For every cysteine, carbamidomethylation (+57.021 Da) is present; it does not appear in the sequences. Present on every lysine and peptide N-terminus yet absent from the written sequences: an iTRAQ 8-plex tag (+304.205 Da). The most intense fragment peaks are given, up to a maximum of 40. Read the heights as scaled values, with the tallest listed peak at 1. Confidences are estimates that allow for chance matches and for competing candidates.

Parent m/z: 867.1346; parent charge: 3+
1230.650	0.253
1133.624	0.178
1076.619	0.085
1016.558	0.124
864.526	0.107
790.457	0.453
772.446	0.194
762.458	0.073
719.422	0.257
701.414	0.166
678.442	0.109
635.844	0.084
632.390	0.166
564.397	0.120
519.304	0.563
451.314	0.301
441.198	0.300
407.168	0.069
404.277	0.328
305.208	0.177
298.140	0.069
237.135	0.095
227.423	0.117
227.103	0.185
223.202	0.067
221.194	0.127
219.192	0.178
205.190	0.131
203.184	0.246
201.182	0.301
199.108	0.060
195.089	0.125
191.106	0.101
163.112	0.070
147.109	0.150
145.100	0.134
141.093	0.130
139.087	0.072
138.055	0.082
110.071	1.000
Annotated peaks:
ion	m/z
y1	451.31
y2	564.40
y3	678.44
y4	864.53
y6	1076.62
y7	1133.62
y8^2	635.84
b1	404.28
b2	519.30
b3	632.39
b4	719.42
b5	790.46
b7	1016.56
b9	1230.65
b4-18	701.41
b5-18	772.45
int. HG	195.09
int. PE-28	199.11
int. PE	227.10
int. VH	237.14
int. APE	298.14
int. HGPD	407.17
int. PEVD	441.20
immonium H	110.07
Potential peptides:
1) VDLSAPEVDVHGPDWNLK: 99%
PTMs: only the fixed ones; Formula: C103[13C]14H183N29[15N]2O35; Explained intensity: 71%; Cleavages seen: 14 of 17; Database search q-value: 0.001; Precursor neutral mass: 2598.382 Da

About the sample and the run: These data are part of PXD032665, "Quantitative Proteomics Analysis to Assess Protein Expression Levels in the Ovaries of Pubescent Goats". Biological source: Capra hircus. Recorded for this sample: strain: Anhui white goat; material: ovary; itraq mix: prepubertal and pubertal ovaries. The digest was prepared with trypsin. Which instrument? Q Exactive HF.